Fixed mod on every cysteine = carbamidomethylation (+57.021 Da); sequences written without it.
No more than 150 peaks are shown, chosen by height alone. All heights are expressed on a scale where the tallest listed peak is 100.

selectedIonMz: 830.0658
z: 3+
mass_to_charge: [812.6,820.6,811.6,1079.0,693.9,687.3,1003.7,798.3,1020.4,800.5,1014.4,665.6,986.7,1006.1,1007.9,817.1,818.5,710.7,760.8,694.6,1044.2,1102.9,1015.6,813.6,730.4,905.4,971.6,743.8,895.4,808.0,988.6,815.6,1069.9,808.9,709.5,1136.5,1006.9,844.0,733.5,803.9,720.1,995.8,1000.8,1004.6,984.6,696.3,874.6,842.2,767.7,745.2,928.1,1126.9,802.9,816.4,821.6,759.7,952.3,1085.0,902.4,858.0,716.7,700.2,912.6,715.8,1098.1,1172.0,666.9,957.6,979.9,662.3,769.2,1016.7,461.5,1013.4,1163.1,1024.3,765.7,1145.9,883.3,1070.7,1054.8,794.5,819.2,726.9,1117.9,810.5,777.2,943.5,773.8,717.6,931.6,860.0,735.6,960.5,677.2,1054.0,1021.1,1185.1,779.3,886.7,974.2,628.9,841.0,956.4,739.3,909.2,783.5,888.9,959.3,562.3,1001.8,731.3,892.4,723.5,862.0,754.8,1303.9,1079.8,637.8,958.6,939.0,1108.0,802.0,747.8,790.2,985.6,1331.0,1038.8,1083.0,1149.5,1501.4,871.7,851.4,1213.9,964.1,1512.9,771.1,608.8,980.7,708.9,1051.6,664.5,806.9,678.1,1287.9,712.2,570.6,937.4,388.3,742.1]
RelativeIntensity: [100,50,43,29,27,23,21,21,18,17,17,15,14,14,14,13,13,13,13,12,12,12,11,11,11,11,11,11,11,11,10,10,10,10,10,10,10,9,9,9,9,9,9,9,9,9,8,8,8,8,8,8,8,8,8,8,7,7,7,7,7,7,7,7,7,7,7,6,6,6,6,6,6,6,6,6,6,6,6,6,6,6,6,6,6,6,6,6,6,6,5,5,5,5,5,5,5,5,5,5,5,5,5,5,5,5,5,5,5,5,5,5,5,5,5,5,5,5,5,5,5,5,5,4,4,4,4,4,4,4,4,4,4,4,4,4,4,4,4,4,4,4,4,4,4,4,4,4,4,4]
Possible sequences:
1) MEAGDHWLLYAVVENGELQDAK, 0.90
Error: +0.6 ppm
Matched intensity: 12%
Cleavages seen: 8 of 21
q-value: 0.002
Precursor neutral mass: 2487.176 Da
Ions assigned: 1079.0 (b19^2+); 1003.7 (y9); 986.7 (y9-NH3); 760.8 (y7); 1102.9 (y10); 743.8 (b13^2+ or y20^3+); 808.0 (b14^2+); 1069.9 (b19-H2O^2+); 720.1 (y19^3+); 1004.6 (y9 isotope); 874.6 (y8); 461.5 (y4); 1287.9 (b11)

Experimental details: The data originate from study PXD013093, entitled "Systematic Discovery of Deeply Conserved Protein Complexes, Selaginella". The biological material was derived from Selaginella moellendorffii. Recorded for this sample: run type: fraction series; material: green tissue; extract: native protein extract, size exclusion chromatography; fraction: SEC fraction 33. Enzymatic digestion was performed using trypsin. The instrument in this experiment was Orbitrap Fusion Lumos. Fragment masses are of low resolution, good to about 0.5 m/z.